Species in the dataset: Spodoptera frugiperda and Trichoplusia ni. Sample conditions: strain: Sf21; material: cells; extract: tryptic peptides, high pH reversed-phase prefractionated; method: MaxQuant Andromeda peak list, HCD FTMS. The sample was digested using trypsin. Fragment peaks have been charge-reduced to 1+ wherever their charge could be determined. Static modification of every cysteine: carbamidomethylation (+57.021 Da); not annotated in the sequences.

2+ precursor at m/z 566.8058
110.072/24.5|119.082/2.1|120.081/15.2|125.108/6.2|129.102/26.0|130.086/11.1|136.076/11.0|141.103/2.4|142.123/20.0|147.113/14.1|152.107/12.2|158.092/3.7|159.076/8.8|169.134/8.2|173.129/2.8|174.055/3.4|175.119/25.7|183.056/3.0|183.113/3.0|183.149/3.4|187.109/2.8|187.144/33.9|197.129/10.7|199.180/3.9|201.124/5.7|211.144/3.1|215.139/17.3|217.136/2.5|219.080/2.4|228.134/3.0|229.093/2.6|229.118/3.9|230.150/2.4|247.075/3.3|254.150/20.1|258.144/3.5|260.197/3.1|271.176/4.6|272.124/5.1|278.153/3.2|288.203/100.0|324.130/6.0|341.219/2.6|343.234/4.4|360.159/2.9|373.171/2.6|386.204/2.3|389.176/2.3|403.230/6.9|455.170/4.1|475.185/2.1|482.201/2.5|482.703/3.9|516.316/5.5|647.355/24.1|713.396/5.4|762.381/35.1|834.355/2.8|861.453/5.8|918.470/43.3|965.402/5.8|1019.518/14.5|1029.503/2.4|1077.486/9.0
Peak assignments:
- 175.119: y1
- 288.203: y2
- 403.230: y3
- 516.316: y4
- 647.355: y5
- 762.381: y6
- 861.453: y7
- 918.470: y8
- 1019.518: y9
- 215.139: b2
- 158.092: y1-NH3
- 271.176: y2-NH3
- 386.204: y3-NH3
- 197.129: b2-H2O
- 254.150: b3-H2O
- 187.144: a2
- 159.076: int(TG)
- 201.124: int(ID-CO)
- 219.080: int(DM-CO)
- 229.118: int(ID)
- 247.075: int(DM)
- 258.144: int(TGV)
- 272.124: int(GVD)
- 360.159: int(DMI)
- 373.171: int(TGVD)
- 475.185: int(DMID)
Proposed peptide: LTGVDMIDIR, 0.99
Modifications: none; Calculated mass: 1131.5958 Da; Intensity explained: 62%; Bonds covered: 9 of 9; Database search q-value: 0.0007; Residues whose order the peaks leave open: none